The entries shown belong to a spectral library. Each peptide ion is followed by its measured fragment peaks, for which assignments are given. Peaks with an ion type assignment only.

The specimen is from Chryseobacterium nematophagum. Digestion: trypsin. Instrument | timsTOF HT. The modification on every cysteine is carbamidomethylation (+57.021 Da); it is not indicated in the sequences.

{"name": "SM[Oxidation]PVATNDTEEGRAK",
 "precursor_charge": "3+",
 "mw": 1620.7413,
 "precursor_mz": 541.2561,
 "MZ": [268.164,402.165,431.271,560.316,689.356,790.407,905.429,1019.473,1102.510,1120.522,1173.549,1191.560,1290.633,1369.664,1387.683],
 "y": [44,48,70,90,117,145,76,101,57,172,39,287,144,197,999],
 "assignment": ["PVA internal","ATND internal","y4+","y5+","y6+","y7+","y8+","y9+","y10-H2O+","y10+","y11-H2O+","y11+","y12+","y13-H2O+","y13+"]}
Estimated confidence: 0.99

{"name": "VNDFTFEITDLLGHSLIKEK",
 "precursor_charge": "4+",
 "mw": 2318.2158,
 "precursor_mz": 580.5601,
 "MZ": [249.124,329.148,342.210,427.764,456.262,512.810,569.353,577.264,617.861,668.386,717.460,853.380,854.508,911.534,1024.622,1137.714,1252.730,1353.777,1466.865,1577.889,1595.907,1991.083],
 "y": [59,94,30,30,29,89,87,41,70,55,49,75,46,248,78,97,416,999,261,65,155,92],
 "assignment": ["FT internal","b3+","y9+++","y7++","y8++","y9++","y10++","b5+","y11-H2O++","y12-H2O++","y6+","b7+","y7+","y8+","y9+","y10+","y11+","y12+","y13+","y14-H2O+","y14+","y17+"]}
Estimated confidence: 0.99